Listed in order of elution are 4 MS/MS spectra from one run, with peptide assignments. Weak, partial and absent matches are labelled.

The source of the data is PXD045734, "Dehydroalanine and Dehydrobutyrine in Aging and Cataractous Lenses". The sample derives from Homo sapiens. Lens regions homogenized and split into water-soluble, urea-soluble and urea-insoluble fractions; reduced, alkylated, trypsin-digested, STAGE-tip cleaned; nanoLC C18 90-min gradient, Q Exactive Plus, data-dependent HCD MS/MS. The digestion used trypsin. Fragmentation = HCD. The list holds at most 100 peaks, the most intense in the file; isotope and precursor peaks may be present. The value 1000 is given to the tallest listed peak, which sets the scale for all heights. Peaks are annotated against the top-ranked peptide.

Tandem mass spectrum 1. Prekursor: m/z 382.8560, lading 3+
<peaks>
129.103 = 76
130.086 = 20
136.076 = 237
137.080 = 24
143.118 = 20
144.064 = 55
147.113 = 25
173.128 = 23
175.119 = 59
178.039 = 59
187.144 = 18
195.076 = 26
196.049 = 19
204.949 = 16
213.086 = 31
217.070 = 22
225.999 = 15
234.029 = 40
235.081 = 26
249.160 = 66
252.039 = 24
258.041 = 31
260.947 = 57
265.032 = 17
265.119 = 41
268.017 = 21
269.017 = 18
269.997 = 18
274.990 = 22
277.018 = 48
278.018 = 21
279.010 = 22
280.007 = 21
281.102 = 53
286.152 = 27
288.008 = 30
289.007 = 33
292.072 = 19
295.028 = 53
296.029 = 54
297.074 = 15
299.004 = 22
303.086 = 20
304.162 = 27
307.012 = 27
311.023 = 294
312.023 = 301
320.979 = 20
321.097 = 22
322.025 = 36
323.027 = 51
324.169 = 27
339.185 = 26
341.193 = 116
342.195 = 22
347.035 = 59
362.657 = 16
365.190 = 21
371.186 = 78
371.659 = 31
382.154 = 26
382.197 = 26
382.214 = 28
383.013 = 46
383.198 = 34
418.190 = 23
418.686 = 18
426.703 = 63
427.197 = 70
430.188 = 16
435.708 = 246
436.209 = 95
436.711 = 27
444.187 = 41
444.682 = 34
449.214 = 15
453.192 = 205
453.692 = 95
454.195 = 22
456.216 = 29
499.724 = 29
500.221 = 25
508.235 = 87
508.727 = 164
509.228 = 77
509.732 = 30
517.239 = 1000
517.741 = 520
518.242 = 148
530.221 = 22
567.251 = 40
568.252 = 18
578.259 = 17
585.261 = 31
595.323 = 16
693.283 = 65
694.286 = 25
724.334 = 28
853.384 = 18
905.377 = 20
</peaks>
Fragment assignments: 129.103 (y1-H2O); 130.086 (y1-NH3); 136.076 (immonium Y); 137.080 (immonium Y+i); 147.113 (y1); 249.160 (a2); 286.152 (int. ER); 324.169 (y2-NH3); 341.193 (y2); 342.195 (y2+i); 371.186 (y5(2+)); 426.703 (y6-H2O(2+)); 427.197 (y6-NH3(2+)); 435.708 (y6(2+)); 436.209 (y6(2+)+i); 436.711 (y6(2+)+2i); 449.214 (int. YER); 456.216 (y3); 508.235 (y7-H2O(2+)); 508.727 (y7-NH3(2+)); 509.228 (y7-NH3(2+)+i); 509.732 (y7-NH3(2+)+2i); 517.239 (y7(2+)); 517.741 (y7(2+)+i); 518.242 (y7(2+)+2i); 530.221 (int. ERED); 567.251 (y4-H2O); 568.252 (y4-H2O+i); 578.259 (int. YERE); 585.261 (y4); 724.334 (y5-NH3); 853.384 (y6-NH3)
Sequences that fit: {"LYEREDH[Carbamidomethyl]K": "likely, 75%"}

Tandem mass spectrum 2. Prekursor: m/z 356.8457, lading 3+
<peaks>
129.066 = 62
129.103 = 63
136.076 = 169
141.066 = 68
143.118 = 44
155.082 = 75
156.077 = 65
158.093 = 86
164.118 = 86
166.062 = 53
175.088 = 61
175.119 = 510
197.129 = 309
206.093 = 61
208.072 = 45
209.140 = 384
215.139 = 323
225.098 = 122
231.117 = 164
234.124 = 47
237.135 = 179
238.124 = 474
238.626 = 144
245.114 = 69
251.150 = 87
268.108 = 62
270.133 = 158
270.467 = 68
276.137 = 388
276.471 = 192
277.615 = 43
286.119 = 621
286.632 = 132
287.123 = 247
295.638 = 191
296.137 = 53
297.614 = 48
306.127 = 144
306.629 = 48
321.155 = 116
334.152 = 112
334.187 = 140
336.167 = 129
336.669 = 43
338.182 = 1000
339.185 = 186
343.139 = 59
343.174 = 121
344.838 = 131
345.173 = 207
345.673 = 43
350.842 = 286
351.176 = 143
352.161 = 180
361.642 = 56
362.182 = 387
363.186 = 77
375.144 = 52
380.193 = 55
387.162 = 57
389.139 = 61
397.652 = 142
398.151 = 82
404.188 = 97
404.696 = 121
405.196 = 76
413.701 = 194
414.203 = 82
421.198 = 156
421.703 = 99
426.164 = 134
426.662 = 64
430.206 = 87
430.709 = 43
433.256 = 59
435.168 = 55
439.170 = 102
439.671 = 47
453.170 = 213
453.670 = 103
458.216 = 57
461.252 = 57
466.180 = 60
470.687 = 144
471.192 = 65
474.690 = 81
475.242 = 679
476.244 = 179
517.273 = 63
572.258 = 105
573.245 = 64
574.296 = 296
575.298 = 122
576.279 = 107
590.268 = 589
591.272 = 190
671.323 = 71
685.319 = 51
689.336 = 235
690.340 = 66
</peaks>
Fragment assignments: 136.076 (immonium Y); 158.093 (y1-NH3); 175.119 (y1); 209.140 (int. HV-CO); 215.139 (a2); 237.135 (int. HV); 238.124 (y3(2+)); 238.626 (y3(2+)+i); 251.150 (int. LH); 276.137 (y6(3+)); 276.471 (y6(3+)+i); 295.638 (y4(2+)); 296.137 (y4(2+)+i); 321.155 (y2-NH3); 338.182 (y2); 339.185 (y2+i); 345.173 (y5(2+)); 345.673 (y5(2+)+i); 350.842 (precursor-H2O(3+)); 351.176 (precursor-H2O(3+)+i); 352.161 (int. HVN[Deamidated]); 362.182 (b3-H2O); 363.186 (b3-H2O+i); 380.193 (b3); 413.701 (y6(2+)); 414.203 (y6(2+)+i); 458.216 (y3-NH3); 461.252 (b4-H2O); 475.242 (y3); 476.244 (y3+i); 572.258 (y4-H2O); 573.245 (y4-NH3); 576.279 (b5-H2O); 590.268 (y4); 591.272 (y4+i); 689.336 (y5); 690.340 (y5+i)
Sequences that fit: {"ELHVN[Deamidated]HYR": "near certain, 99%"}
Explained intensity: 56%
Residues the ladder does not order: E1-L2

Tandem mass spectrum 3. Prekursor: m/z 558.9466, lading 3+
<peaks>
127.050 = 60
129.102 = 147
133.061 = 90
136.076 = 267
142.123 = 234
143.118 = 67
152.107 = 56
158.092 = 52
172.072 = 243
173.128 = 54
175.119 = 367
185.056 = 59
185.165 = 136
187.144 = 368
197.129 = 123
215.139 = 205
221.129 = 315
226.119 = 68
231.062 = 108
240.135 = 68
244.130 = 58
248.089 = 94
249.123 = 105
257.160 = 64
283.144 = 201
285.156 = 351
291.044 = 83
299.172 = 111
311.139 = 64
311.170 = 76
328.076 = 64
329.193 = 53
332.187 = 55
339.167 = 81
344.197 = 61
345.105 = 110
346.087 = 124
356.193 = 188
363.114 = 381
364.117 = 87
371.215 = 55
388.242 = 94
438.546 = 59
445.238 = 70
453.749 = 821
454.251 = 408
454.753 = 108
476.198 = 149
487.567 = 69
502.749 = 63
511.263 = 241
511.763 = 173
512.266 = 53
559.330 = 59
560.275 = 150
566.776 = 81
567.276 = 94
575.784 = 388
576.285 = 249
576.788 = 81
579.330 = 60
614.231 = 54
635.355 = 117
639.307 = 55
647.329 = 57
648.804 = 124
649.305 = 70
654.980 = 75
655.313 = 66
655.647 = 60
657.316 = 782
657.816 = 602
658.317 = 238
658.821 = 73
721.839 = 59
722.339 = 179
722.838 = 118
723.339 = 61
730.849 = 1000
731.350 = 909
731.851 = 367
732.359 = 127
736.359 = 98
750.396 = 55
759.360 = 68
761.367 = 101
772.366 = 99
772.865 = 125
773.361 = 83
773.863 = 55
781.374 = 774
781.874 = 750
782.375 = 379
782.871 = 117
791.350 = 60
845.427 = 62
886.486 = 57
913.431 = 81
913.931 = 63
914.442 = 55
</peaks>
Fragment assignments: 136.076 (immonium Y); 158.092 (y1-NH3); 175.119 (y1); 187.144 (a2); 197.129 (b2-H2O); 215.139 (b2); 221.129 (int. TF-CO); 244.130 (int. DK); 249.123 (int. TF); 283.144 (int. FY-CO); 311.139 (int. FY); 344.197 (b3-H2O); 371.215 (y3-NH3); 388.242 (y3); 438.546 (y10(3+)); 445.238 (y7-NH3(2+)); 453.749 (y7(2+)); 454.251 (y7(2+)+i); 454.753 (y7(2+)+2i); 487.567 (y11(3+)); 502.749 (y8-NH3(2+)); 511.263 (y8(2+)); 511.763 (y8(2+)+i); 512.266 (y8(2+)+2i); 566.776 (y9-H2O(2+)); 567.276 (y9-NH3(2+)); 575.784 (y9(2+)); 576.285 (y9(2+)+i); 576.788 (y9(2+)+2i); 647.329 (y5-NH3); 648.804 (y10-NH3(2+)); 649.305 (y10-NH3(2+)+i); 657.316 (y10(2+)); 657.816 (y10(2+)+i); 658.317 (y10(2+)+2i); 658.821 (y10(2+)+3i); 721.839 (y11-H2O(2+)); 722.339 (y11-NH3(2+)); 722.838 (y11-NH3(2+)+i); 723.339 (y11-NH3(2+)+2i); 730.849 (y11(2+)); 731.350 (y11(2+)+i); 731.851 (y11(2+)+2i); 732.359 (y11(2+)+3i); 761.367 (y6-NH3); 772.366 (y12-H2O(2+)); 772.865 (y12-NH3(2+)); 773.361 (y12-NH3(2+)+i); 773.863 (y12-NH3(2+)+2i); 781.374 (y12(2+)); 781.874 (y12(2+)+i); 782.375 (y12(2+)+2i); 782.871 (y12(2+)+3i)
Sequences that fit: {"ITFYEDKNFQ[Deamidated]GRR": "toss-up, 60%", "ITFYEDKN[Deamidated]FQGRR": "toss-up, 40%"}
The peaks do not settle the modification site.

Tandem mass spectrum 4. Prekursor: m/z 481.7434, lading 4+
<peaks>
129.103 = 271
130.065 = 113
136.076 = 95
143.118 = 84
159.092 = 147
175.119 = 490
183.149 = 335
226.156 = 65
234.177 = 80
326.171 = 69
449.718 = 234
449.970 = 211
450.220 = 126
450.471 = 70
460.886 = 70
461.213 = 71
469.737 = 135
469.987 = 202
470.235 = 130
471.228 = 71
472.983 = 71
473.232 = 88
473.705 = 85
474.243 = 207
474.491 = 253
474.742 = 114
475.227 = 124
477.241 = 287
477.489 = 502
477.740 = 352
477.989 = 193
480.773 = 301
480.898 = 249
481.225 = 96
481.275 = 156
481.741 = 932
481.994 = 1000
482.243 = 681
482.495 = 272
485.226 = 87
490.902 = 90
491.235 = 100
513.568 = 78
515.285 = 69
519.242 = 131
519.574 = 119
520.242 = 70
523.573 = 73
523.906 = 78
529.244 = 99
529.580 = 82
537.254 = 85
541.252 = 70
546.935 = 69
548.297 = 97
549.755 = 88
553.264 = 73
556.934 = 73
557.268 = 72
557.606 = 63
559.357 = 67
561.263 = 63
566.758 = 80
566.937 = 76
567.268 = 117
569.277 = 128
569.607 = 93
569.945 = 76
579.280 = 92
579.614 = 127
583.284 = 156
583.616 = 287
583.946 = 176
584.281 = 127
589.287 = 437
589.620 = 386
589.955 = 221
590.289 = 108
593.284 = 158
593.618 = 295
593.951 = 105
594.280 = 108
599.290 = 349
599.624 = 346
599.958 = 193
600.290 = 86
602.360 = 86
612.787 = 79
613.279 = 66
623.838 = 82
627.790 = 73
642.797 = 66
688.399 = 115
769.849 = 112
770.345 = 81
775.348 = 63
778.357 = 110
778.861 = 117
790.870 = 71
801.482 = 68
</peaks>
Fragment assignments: 159.092 (immonium W); 175.119 (y1); 226.156 (b2); 449.718 (y16(4+)); 449.970 (y16(4+)+i); 450.220 (y16(4+)+2i); 450.471 (y16(4+)+3i); 473.705 (b9-H2O(2+)); 477.241 (precursor-H2O(4+)); 477.489 (precursor-NH3(4+)); 477.740 (precursor-NH3(4+)+i); 477.989 (precursor-NH3(4+)+2i); 481.741 (precursor(4+)); 481.994 (precursor(4+)+i); 482.243 (precursor(4+)+2i); 482.495 (precursor(4+)+3i); 515.285 (y9-H2O(2+)); 529.244 (y14(3+)); 529.580 (y14(3+)+i); 548.297 (y4-NH3); 566.758 (b11(2+)); 566.937 (y15(3+)); 567.268 (y15(3+)+i); 599.290 (y16(3+)); 599.624 (y16(3+)+i); 599.958 (y16(3+)+2i); 600.290 (y16(3+)+3i); 623.838 (y12(2+))
Sequences that fit: {"KPIDWGAASPAVQSFRR, carrying a calcium ion in place of two protons (+37.947 Da) at an undetermined site": "very likely, 90%"}